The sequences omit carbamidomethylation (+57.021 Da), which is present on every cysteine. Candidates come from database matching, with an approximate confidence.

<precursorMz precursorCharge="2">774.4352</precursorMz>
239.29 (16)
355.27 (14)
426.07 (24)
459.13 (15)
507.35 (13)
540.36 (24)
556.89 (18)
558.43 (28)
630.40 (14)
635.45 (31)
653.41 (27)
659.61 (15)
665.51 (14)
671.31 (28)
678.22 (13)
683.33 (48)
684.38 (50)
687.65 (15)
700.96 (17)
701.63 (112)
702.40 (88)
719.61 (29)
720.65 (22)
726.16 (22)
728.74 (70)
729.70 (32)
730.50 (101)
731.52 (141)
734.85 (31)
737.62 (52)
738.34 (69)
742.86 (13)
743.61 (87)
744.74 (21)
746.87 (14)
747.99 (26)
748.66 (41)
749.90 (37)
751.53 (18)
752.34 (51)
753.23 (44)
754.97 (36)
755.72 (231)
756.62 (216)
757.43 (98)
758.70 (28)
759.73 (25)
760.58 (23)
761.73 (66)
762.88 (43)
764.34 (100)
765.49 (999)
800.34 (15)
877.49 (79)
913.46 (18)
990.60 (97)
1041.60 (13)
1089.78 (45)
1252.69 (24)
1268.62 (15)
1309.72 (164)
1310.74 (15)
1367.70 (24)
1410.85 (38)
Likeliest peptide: HTGYVIELQNIVR(+6.02) (confidence 0.99)
Mods: a heavy SILAC label on R13 | Chemical formula: C63[13C]6H112N20O20 | Precursor mass error: -0.3 ppm | Matched intensity: 49% | Bond coverage: 10 of 12 | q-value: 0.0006 | Protein: Glutamine--tRNA ligase (Qars1, Q8BML9) | Residues: 640-652 | Protein's organism: Mus musculus
Peak identities:
- y4+, 507.35
- b5-H2O+, 540.36
- b5+, 558.43
- y5+, 635.45
- b6-H2O+, 653.41
- b6+, 671.31
- y6-H2O+, 730.50
- y6-NH3+, 731.52
- y6+, 748.66
- precursor-H2O++, 765.49
- y7+, 877.49
- b8+, 913.46
- y8+, 990.60
- b9+, 1041.60
- y9+, 1089.78
- y10+, 1252.69
- y11+, 1309.72
- y11+ isotope, 1310.74
- b12+, 1367.70
- y12+, 1410.85

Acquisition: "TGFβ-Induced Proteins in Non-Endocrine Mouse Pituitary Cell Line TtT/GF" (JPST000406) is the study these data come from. The origin of the sample is Mus musculus. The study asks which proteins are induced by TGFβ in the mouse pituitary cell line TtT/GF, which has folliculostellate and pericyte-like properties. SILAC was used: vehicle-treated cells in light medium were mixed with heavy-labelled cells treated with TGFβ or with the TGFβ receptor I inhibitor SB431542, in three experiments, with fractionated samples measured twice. Recorded for this sample: strain: TtT/GF; material: cultured cells; silac mix: vehicle (light) and SB431542 TGFβ receptor I inhibitor (heavy); fraction: fraction 12. The proteins were cleaved with trypsin. The instrument in this experiment was LTQ Orbitrap. Low-resolution MS/MS; allow 0.5 m/z on fragment masses.